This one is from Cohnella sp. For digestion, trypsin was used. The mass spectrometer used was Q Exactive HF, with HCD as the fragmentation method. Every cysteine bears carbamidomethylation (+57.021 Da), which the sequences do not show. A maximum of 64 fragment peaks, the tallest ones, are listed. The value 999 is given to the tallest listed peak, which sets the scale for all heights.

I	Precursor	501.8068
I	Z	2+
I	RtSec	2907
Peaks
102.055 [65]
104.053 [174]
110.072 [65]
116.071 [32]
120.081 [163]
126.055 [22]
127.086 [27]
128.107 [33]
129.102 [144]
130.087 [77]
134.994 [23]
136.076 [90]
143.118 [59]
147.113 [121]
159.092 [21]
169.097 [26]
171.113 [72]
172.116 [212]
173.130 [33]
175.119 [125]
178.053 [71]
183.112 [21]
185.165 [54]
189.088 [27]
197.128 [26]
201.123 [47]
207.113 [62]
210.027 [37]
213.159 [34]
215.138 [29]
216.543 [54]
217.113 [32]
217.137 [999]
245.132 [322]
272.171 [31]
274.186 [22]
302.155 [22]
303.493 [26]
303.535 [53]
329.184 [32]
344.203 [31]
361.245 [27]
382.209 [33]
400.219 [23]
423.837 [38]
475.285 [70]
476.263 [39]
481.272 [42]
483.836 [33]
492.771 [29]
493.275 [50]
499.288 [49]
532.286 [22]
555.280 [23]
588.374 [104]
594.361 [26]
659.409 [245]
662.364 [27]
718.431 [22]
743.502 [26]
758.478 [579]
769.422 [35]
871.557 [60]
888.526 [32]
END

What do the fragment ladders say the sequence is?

For precursor m/z 501.8068 and charge 2+: neutral mass 1001.599 Da.

y ions, from the C-terminus, starting at water plus a proton (19.018):
y1 147.113: +128.095 = K
y3 361.245: +214.132 = a gap (could be L/I + T, in either order)
y4 475.285: +114.040 = N
y5 588.374: +113.089 = L/I
y6 659.409: +71.035 = A
y7 758.478: +99.069 = V
y8 871.557: +113.079 = L/I
MH+ - last y ion: 131.05 = M

b series (read from the N-terminus; start 1.007, a proton):
b2 245.132: +244.125 = a gap (could be F + P, or L/I + M, in either order)
b3 344.203: +99.071 = V

That gives MLVALN[214.132]K; these steps do not settle the rest. L is written for L/I.

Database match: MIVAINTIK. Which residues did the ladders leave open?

214.132 Da is TI, whose residues add up to 214.132.
Whole peptide: calculated 1001.594 Da, measured 1001.599.

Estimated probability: 99%
Matched peaks: 217.137 is a2; 758.478 is y7; 245.132 is b2; 659.409 is y6; 104.053 is Imm-M; 129.102 is y1-H2O; 147.113 is y1; 588.374 is y5; 130.087 is y1-NH3; 171.113 is int(VA); 475.285 is y4; 871.557 is y8; 143.118 is int(VA-CO); 185.165 is int(IV-CO); 213.159 is int(IV); 329.184 is int(INT); 344.203 is b3; 215.138 is int(TI); 361.245 is y3; 197.128 is int(TI-H2O); 400.219 is int(AINT)